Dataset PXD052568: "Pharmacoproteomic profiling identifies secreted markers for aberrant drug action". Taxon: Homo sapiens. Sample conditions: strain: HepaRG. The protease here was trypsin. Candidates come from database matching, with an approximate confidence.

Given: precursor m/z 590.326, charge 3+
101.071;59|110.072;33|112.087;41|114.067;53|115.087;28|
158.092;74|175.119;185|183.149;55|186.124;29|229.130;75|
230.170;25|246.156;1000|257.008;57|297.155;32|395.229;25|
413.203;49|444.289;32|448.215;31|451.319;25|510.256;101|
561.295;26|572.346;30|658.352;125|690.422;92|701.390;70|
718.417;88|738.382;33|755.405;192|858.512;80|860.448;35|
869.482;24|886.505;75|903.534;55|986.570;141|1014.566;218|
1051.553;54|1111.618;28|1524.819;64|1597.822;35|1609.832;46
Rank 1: [TMTpro]-RQEPAQPPISDAR
Reliability: 0.99
Modifications: a TMTpro tag on the N-terminus; Calculated monoisotopic mass: 1767.9552 Da; Intensity explained: 84%; Bond coverage: 8 of 12; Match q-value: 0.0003; From protein: Actin-binding protein WASF3 (WASF3, Q9UPY6); Observed mass: 1767.956 Da
Labelled peaks:
101.071;59 Q immonium|110.072;33 ?|112.087;41 R-NH3 immonium|114.067;53 ?|115.087;28 ?|
158.092;74 y1-NH3|175.119;185 y1|183.149;55 ?|186.124;29 ?|229.130;75 y2-NH3|
230.170;25 ?|246.156;1000 y2|257.008;57 ?|297.155;32 int PAQ|395.229;25 int PPIS|
413.203;49 int PISD|444.289;32 ?|448.215;31 y4|451.319;25 ?|510.256;101 int PPISD|
561.295;26 y5|572.346;30 b2-NH3|658.352;125 y6|690.422;92 a3|701.390;70 b3-NH3|
718.417;88 b3|738.382;33 y7-NH3|755.405;192 y7|858.512;80 a5|860.448;35 ?|
869.482;24 b5-NH3|886.505;75 b5|903.534;55 ?|986.570;141 a6|1014.566;218 b6|
1051.553;54 y10|1111.618;28 b7|1524.819;64 ?|1597.822;35 ?|1609.832;46 ?